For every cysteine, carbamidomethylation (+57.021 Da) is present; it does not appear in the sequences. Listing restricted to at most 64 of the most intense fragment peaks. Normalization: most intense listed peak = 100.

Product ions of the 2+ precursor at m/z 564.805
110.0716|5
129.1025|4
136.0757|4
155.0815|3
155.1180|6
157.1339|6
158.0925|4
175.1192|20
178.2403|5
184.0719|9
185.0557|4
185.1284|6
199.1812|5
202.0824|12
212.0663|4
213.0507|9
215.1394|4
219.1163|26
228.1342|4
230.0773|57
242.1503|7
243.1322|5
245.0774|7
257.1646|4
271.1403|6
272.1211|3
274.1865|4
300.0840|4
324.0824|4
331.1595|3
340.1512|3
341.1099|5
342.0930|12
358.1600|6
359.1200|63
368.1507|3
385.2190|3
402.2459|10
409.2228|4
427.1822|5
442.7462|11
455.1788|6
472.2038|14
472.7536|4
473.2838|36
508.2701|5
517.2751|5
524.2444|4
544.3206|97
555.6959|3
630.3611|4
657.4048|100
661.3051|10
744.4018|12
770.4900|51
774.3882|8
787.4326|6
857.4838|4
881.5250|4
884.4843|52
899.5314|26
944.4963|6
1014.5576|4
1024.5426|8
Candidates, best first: {"NDELLAAQVR": 0.99}
Calculated mass: 1127.5935 Da
Explained intensity: 70%
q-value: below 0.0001
Precursor neutral mass: 1127.595 Da
Residues whose order the peaks leave open: none
Peak labels: 157.1339 LA-CO internal | 158.0925 y1-NH3 | 175.1192 y1 | 185.1284 LA internal | 202.0824 a2 | 212.0663 b2-H2O | 213.0507 b2-NH3 | 215.1394 EL-CO internal | 228.1342 QV internal | 230.0773 b2 | 243.1322 EL internal | 245.0774 DE internal | 271.1403 AAQ internal | 274.1865 y2 | 340.1512 DEL-H2O internal | 341.1099 b3-H2O | 342.0930 b3-NH3 | 358.1600 DEL internal | 359.1200 b3 | 385.2190 y3-NH3 | 402.2459 y3 | 455.1788 b4-NH3 | 472.2038 b4 | 473.2838 y4 | 544.3206 y5 | 657.4048 y6 | 770.4900 y7 | 881.5250 y8-H2O | 899.5314 y8 | 1014.5576 y9

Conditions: The sample is from Moorella thermoacetica ATCC 39073. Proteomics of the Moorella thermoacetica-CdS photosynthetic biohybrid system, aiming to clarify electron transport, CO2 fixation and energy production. Experimental condition: strain: ATCC 39073. Enzyme: trypsin. How were the spectra acquired? On Orbitrap Fusion Lumos, using HCD.